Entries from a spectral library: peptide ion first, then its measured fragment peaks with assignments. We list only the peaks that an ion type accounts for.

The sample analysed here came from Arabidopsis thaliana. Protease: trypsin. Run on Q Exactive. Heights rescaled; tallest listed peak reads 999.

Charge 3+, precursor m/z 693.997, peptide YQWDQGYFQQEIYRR
(570.30 31) <y8^2>
(590.34 19) <y4-NH3>
(651.83 21) <y9^2>
(680.35 147) <y10^2>
(735.86 145) <y11-NH3^2>
(744.38 332) <y11^2>
(801.89 244) <y12^2>
(847.45 17) <y6-NH3>
(886.42 82) <y13-NH3^2>
(894.93 999) <y13^2>
(950.45 163) <y14-NH3^2>
(958.96 64) <y14^2>
(1122.56 38) <y8-NH3>
Estimated confidence: secure, 99%

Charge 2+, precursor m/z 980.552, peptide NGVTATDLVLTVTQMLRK
(659.30 78) <b7>
(776.45 110) <y6>
(845.47 124) <y15^2>
(871.46 94) <b9>
(971.54 209) <precursor-H2O^2>
(976.57 349) <y8>
(1089.65 658) <y9>
(1188.72 385) <y10>
(1301.80 237) <y11>
(1416.80 243) <y12>
(1517.87 775) <y13>
(1588.90 582) <y14>
(1689.96 999) <y15>
Estimated confidence: secure, 99%

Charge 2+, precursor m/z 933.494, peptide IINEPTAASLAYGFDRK
(341.22 61) <b3>
(470.27 28) <b4>
(622.33 19) <y5>
(698.87 108) <y13^2>
(785.39 56) <y6>
(820.41 24) <y15^2>
(856.43 42) <y7>
(969.52 49) <y8>
(1056.56 108) <y9>
(1127.59 123) <y10>
(1198.63 61) <y11>
(1299.68 72) <y12>
(1396.73 999) <y13>
(1525.76 100) <y14>
(1639.80 138) <y15>
Estimated confidence: secure, 99%